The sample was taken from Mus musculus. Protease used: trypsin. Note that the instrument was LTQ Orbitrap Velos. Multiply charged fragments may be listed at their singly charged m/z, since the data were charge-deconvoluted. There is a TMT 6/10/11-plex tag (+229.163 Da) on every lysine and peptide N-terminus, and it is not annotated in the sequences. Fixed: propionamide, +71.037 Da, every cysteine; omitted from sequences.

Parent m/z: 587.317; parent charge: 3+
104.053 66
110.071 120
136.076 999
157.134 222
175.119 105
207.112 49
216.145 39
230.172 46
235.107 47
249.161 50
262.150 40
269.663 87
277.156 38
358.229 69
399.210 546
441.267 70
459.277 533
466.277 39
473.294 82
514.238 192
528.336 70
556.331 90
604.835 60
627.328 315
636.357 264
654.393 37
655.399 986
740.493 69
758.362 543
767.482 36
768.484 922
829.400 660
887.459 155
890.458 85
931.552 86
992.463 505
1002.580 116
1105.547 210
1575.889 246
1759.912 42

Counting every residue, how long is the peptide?
The peptide has 13 residues.

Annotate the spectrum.
175.119	y1
262.150	y2
399.210	y3
514.238	y4
627.328	y5
758.362	y6
829.400	y7
992.463	y8
1105.547	y9
358.229	b1
459.277	b2
556.331	b3
655.399	b4
768.484	b5
931.552	b6
1002.580	b7
441.267	b2-H2O
528.336	a3
740.493	a5
207.112	int. YA-CO
235.107	int. YA
249.161	int. LY-CO
277.156	int. LY
104.053	immonium M
110.071	immonium H
136.076	immonium Y
230.172	intact tag

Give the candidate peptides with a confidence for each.
#1 QTPVLYAMLDHSR 0.99

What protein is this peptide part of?
Myelin protein P0 (Mpz, P27573), residues 215 to 227.

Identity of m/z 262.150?
Assignment for m/z 262.150: y2, i.e. the last 2 residues (SR), charge 1+.

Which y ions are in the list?
y1, y2, y3, y4, y5, y6, y7, y8 and y9.